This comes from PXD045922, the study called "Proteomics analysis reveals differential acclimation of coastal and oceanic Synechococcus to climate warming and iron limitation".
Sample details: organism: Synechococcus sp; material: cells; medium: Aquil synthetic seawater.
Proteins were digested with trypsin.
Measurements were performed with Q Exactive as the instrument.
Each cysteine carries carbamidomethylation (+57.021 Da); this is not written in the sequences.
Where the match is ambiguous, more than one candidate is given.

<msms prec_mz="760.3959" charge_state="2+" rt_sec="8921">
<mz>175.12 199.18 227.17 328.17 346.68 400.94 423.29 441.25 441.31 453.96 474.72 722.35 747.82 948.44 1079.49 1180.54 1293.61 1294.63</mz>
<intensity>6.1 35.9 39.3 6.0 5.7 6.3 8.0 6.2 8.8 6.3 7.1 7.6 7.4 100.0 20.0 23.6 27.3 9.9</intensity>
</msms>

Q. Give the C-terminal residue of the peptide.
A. R = arginine.

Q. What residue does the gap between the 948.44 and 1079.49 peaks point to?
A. Difference 131.05, in line with methionine (M) (residue mass 131.04).

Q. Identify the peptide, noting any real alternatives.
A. LILTMPESMSIER (prob. 0.99)

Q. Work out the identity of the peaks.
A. y1 = 175.12, a2 = 199.18, b2 = 227.17, b4-H2O = 423.29, b4 = 441.31, y8++ = 474.72, y6 = 722.35, y8 = 948.44, y9 = 1079.49, y10 = 1180.54, y11 = 1293.61